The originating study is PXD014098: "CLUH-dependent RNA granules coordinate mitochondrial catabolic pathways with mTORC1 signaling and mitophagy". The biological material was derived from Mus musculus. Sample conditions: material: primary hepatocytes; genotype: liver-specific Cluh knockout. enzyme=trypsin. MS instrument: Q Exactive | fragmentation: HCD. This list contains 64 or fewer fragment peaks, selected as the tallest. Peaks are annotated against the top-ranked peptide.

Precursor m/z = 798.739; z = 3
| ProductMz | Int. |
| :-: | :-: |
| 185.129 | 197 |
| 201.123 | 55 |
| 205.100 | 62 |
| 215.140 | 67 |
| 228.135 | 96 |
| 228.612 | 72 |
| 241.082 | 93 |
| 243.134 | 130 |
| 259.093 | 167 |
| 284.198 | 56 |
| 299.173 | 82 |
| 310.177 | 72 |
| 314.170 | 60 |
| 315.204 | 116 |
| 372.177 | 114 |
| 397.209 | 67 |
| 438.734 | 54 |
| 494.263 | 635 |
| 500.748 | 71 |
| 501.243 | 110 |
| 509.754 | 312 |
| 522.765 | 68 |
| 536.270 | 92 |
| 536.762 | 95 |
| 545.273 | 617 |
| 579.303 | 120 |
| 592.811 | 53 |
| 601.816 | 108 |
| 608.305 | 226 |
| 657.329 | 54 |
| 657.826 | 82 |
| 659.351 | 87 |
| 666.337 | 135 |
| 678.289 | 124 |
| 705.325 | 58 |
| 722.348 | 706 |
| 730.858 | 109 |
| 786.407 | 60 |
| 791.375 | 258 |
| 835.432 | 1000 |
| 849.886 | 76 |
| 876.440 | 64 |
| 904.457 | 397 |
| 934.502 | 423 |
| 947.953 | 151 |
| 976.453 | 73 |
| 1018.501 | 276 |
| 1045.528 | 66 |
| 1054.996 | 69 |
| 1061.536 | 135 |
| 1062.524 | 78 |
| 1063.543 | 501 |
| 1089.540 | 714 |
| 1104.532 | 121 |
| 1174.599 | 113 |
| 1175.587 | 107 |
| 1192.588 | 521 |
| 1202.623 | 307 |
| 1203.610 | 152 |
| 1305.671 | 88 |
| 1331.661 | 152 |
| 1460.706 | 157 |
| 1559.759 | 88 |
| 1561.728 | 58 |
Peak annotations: 310.18 -> y2 +YK; 397.21 -> y3 +S; 494.26 -> y4 +P; 608.31 -> y5 +N; 722.35 -> y6 +N; 835.43 -> y7 +I; 934.50 -> y8 +V; 1063.54 -> y9 +E; 1192.59 -> y10 +E; 1305.67 -> y11 +L; 678.29 -> b6; 791.38 -> b7 +L; 904.46 -> b8 +L; 1018.50 -> b9 +N; 509.75 -> b9++; 1089.54 -> b10 +A; 545.27 -> b10++; 1202.62 -> b11 +L; 601.82 -> b11++; 1331.66 -> b12 +E; 666.34 -> b12++; 1460.71 -> b13 +E; 730.86 -> b13++; 705.33 -> y6-NH3; 1045.53 -> y9-H2O; 500.75 -> b9-H2O++; 501.24 -> b9-NH3++; 536.27 -> b10-H2O++; 536.76 -> b10-NH3++; 592.81 -> b11-H2O++; 657.33 -> b12-H2O++; 657.83 -> b12-NH3++; 205.10 -> a2; 185.13 -> AL internal; 215.14 -> LE-CO internal; 228.14 -> LN internal; 241.08 -> EE-H2O internal; 243.13 -> LE internal; 259.09 -> EE internal; 299.17 -> LNA internal; 314.17 -> ALE internal; 372.18 -> LEE internal
Top hit: TMSRSDLLNALEEVINNPSYK
Reliability: secure, 99%
PTMs: none
Calculated mass: 2393.1897 Da
Share of listed intensity explained: 83%
Backbone bonds with an ion: 14 of 20
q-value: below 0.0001
Protein: UDP-glucuronosyltransferase (Ugt2b35, Q8BJL9)
Protein positions: 419-439
Residues the ladder does not order: T1-D6, Y20-K21